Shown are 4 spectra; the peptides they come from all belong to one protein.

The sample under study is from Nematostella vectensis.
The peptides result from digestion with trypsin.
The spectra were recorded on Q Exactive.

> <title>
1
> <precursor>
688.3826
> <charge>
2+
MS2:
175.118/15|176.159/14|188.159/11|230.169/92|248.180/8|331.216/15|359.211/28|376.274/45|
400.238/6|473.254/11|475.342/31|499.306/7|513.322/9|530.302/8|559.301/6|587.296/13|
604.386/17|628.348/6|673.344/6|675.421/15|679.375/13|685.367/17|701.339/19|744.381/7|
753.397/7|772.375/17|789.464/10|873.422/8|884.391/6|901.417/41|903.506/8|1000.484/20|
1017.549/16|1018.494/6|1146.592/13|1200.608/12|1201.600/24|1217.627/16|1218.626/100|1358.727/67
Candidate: (+229.16)-ENNNAEVK(+229.16) [99%]
Marked peaks: 230.17 [cleaved tag] | 331.22 [a1] | 359.21 [b1] | 376.27 [y1] | 473.25 [b2] | 475.34 [y2] | 559.30 [a3] | 587.30 [b3] | 604.39 [y3] | 673.34 [a4] | 675.42 [y4] | 679.38 [prec-H2O^2] | 701.34 [b4] | 744.38 [a5] | 772.38 [b5] | 789.46 [y5] | 873.42 [a6] | 884.39 [b6-NH3] | 901.42 [b6] | 903.51 [y6] | 1000.48 [b7] | 1017.55 [y7]

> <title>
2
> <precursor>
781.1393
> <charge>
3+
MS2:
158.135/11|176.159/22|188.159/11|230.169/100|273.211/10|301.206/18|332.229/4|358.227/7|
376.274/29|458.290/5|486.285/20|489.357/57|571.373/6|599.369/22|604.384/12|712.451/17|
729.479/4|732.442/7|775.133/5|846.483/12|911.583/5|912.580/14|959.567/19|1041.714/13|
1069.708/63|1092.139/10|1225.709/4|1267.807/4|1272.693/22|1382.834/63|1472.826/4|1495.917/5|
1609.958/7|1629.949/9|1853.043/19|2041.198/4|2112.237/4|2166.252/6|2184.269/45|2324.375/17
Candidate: (+229.16)-AGQLIK(+229.16)PTDINQDLK(+229.16) [99%]
Marked peaks: 230.17 [cleaved tag] | 273.21 [a1] | 301.21 [b1] | 358.23 [b2] | 376.27 [y1] | 458.29 [a3] | 486.29 [b3] | 489.36 [y2] | 571.37 [a4] | 599.37 [b4] | 604.38 [y3] | 712.45 [b5] | 732.44 [y4] | 775.13 [prec-H2O^3] | 846.48 [y5] | 959.57 [y6] | 1041.71 [a6] | 1069.71 [b6] | 1267.81 [b8] | 1272.69 [y9] | 1382.83 [b9] | 1495.92 [b10] | 1609.96 [b11] | 1629.95 [y10] | 1853.04 [b13] | 2041.20 [y14]

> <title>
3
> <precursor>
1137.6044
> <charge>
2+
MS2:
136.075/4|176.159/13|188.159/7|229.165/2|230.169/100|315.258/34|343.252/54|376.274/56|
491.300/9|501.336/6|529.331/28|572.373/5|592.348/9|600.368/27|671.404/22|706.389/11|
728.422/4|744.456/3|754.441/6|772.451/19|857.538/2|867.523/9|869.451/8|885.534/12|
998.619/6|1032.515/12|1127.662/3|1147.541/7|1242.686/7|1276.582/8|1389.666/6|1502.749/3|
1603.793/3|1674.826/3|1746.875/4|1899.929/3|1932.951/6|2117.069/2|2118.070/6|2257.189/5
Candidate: (+229.16)-IWAATLIEDYYNTDK(+229.16) [99%]
Marked peaks: 136.08 [immonium Y] | 230.17 [cleaved tag] | 315.26 [a1] | 343.25 [b1] | 376.27 [y1] | 491.30 [y2] | 501.34 [a2] | 529.33 [b2] | 572.37 [a3] | 592.35 [y3] | 600.37 [b3] | 671.40 [b4] | 706.39 [y4] | 744.46 [a5] | 754.44 [b5-H2O] | 772.45 [b5] | 857.54 [a6] | 867.52 [b6-H2O] | 869.45 [y5] | 885.53 [b6] | 998.62 [b7] | 1032.52 [y6] | 1127.66 [b8] | 1147.54 [y7] | 1242.69 [b9] | 1276.58 [y8] | 1389.67 [y9] | 1502.75 [y10] | 1603.79 [y11] | 1674.83 [y12]

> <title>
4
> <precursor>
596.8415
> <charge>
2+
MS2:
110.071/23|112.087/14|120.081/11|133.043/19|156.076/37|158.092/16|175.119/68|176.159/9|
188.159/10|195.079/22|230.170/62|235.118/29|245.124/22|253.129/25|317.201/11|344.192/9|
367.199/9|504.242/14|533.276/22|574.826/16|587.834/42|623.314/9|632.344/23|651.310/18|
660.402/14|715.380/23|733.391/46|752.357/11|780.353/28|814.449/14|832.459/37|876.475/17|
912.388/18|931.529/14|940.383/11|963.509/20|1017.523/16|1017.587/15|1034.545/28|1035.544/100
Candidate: (+229.16)-SSEVTVVSR [99%]
Marked peaks: 112.09 [immonium R-NH3] | 158.09 [y1-NH3] | 175.12 [y1] | 230.17 [cleaved tag] | 245.12 [y2-NH3] | 317.20 [b1] | 344.19 [y3-NH3] | 533.28 [b3] | 587.83 [prec-H2O^2] | 632.34 [b4] | 660.40 [y6] | 715.38 [b5-H2O] | 733.39 [b5] | 814.45 [b6-H2O] | 832.46 [b6] | 876.48 [y8] | 931.53 [b7]

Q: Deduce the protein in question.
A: Integrin alpha-2 domain-containing protein (NEMVEDRAFT_v1g238305, A7RHH6).

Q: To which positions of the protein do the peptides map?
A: AGQLIKPTDINQDLK (434-448), IWAATLIEDYYNTDK (1162-1176), SSEVTVVSR (1177-1185), ENNNAEVK (1201-1208).

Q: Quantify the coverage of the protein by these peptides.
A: 47/1283 residues (4%).